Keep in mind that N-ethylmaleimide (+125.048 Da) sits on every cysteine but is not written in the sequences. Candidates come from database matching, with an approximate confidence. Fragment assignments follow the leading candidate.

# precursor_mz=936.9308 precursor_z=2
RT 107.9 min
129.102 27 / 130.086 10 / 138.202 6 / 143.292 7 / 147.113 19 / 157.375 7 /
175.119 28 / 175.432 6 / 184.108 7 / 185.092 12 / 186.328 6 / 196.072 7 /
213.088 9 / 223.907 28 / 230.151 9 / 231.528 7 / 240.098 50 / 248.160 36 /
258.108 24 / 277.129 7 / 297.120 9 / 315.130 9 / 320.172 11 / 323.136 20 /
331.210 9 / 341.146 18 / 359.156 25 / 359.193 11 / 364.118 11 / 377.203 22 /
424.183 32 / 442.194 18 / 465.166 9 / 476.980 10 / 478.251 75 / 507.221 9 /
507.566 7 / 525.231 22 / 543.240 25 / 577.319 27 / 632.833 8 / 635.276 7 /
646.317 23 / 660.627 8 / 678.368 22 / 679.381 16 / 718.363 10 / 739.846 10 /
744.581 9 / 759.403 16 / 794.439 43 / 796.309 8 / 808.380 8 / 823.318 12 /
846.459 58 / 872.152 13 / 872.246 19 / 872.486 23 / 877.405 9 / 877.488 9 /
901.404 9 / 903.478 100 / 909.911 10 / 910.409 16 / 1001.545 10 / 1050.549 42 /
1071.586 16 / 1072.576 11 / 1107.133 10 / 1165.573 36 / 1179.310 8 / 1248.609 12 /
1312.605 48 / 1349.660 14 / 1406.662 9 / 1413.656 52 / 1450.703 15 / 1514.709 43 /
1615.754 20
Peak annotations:
| m/z | ion |
|---|---|
| 147.113 | y(1) |
| 248.160 | y(2) |
| 377.203 | y(3) |
| 478.251 | y(4) |
| 577.319 | y(5) |
| 678.368 | y(6) |
| 846.459 | y(8) |
| 903.478 | y(9) |
| 1050.549 | y(10) |
| 1165.573 | y(11) |
| 1312.605 | y(12) |
| 1413.656 | y(13) |
| 1514.709 | y(14) |
| 1615.754 | y(15) |
| 808.380 | y(15)^2 |
| 258.108 | b(2) |
| 359.156 | b(3) |
| 823.318 | b(7) |
| 129.102 | y(1)-18 |
| 130.086 | y(1)-17 |
| 230.151 | y(2)-18 |
| 359.193 | y(3)-18 |
| 1248.609 | y(12)-64 |
| 1349.660 | y(13)-64 |
| 1450.703 | y(14)-64 |
| 240.098 | b(2)-18 |
| 341.146 | b(3)-18 |
| 442.194 | b(4)-18 |
| 543.240 | b(5)-18 |
| 364.118 | internal TM[Oxidation]D |
| 465.166 | internal TTM[Oxidation]D |
ID: [Acetyl]-NTTTTM[Oxidation]DFGPATVTETK 70%
Precursor neutral mass: 1871.847 Da

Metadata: The biological material was derived from Drosophila melanogaster. For digestion, trypsin was used. These are HCD spectra acquired on Q Exactive Plus.